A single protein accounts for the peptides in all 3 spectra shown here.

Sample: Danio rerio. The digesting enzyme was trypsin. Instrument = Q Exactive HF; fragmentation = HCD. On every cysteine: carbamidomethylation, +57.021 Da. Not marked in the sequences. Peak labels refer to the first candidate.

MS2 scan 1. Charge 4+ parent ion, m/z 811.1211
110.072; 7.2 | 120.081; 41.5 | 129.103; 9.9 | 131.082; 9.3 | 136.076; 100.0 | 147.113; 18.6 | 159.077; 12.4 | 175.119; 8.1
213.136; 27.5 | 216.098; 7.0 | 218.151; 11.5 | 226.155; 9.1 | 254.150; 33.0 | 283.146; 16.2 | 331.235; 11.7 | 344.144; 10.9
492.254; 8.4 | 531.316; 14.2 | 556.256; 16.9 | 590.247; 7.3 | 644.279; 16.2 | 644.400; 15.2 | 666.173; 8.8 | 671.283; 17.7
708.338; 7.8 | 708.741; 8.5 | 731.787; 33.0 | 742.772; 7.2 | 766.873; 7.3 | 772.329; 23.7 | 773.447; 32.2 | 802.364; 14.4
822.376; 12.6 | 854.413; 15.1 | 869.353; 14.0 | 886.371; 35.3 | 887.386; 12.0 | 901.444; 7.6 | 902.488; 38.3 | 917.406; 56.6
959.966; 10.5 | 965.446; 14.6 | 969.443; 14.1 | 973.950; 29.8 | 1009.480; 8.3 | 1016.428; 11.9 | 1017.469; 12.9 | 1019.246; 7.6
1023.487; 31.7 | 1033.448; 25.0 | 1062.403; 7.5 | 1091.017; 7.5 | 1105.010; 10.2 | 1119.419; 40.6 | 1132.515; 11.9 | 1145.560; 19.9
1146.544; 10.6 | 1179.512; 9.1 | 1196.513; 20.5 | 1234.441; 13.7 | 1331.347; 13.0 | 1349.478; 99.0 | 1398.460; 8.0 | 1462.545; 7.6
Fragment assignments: 175.119 y1, 556.256 y4, 671.283 y5, 772.329 y6, 886.371 y7, 1033.448 y8, 1196.513 y9, 644.279 b6, 854.413 b8, 1017.469 b9, 1145.560 b10, 766.873 b14++, 917.406 b17++, 973.950 b18++, 1023.487 b19++, 1105.010 b20++, 492.254 y4-CH4SO, 869.353 y7-NH3, 969.443 y8-CH4SO, 1016.428 y8-NH3, 1132.515 y9-CH4SO, 590.247 y9-NH3++, 822.376 b15-H2O++, 965.446 b18-NH3++, 131.082 TG-CO internal, 159.077 TG internal, 216.098 NT internal, 110.072 imm. H, 120.081 imm. F, 136.076 imm. Y
Interpretation: FTGHNSPLYQGSKDEGDLVYFNTDYAM(ox)R, probability 99%

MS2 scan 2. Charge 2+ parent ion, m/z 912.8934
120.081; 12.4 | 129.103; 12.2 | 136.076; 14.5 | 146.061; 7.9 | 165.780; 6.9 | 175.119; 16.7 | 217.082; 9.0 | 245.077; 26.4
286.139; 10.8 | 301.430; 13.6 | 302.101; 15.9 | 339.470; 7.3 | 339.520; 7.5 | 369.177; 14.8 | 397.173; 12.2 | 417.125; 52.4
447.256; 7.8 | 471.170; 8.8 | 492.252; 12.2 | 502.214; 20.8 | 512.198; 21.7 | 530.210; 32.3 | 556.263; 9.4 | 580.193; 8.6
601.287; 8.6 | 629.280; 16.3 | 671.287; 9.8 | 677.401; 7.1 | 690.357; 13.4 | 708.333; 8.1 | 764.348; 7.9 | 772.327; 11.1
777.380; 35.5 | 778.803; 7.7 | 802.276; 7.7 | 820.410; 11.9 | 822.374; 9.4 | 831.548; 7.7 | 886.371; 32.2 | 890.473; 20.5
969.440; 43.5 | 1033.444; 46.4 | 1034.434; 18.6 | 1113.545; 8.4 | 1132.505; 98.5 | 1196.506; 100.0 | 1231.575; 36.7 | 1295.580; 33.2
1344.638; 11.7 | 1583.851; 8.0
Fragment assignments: 175.119 y1, 556.263 y4, 671.287 y5, 772.327 y6, 886.371 y7, 1033.444 y8, 1196.506 y9, 1295.580 y10, 245.077 b2, 302.101 b3, 417.125 b4, 530.210 b5, 629.280 b6, 708.333 y6-CH4SO, 822.374 y7-CH4SO, 969.440 y8-CH4SO, 1132.505 y9-CH4SO, 1231.575 y10-CH4SO, 512.198 b5-H2O, 217.082 a2, 502.214 a5, 601.287 a6, 286.139 GDL internal, 120.081 imm. F, 136.076 imm. Y
Interpretation: DEGDLVYFNTDYAM(ox)R, probability 99%

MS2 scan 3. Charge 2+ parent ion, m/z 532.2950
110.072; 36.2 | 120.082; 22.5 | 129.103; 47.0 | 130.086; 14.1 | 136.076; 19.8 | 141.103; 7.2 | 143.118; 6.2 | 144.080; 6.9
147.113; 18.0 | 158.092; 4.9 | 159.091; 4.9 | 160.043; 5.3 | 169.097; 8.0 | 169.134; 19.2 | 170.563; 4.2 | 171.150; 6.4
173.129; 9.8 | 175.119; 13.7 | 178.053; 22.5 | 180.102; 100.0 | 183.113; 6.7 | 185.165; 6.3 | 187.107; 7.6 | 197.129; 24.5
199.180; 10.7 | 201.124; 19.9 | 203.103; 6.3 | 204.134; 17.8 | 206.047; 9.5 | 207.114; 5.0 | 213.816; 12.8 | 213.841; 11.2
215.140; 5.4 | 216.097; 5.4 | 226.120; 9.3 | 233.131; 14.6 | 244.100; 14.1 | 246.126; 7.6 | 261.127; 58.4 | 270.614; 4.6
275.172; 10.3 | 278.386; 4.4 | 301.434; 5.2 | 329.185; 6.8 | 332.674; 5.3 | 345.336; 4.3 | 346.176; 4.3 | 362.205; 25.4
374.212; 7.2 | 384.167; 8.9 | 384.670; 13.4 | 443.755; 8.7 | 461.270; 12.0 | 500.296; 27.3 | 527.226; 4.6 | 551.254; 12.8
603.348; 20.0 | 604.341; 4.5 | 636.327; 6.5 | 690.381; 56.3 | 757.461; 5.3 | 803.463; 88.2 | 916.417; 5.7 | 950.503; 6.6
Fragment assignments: 147.113 y1, 204.134 y2, 275.172 y3, 362.205 y4, 461.270 y5, 603.348 y7, 690.381 y8, 803.463 y9, 950.503 y10, 261.127 b2, 374.212 b3, 129.103 y1-H2O, 130.086 y1-NH3, 187.107 y2-NH3, 197.129 b2-CH4SO, 233.131 a2, 500.296 p-CH4SO++, 216.097 SAG internal, 329.185 SAAV internal
Interpretation: LM(ox)LSAAVSAGK, probability 99%

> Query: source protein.
chitinase (chia.2, Q6P006).

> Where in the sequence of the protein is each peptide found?
LMLSAAVSAGK (178-188), FTGHNSPLYQGSKDEGDLVYFNTDYAMR (221-248), DEGDLVYFNTDYAMR (234-248).

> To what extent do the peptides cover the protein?
Of the 470 residues in the protein, the peptides cover 39, or 8%.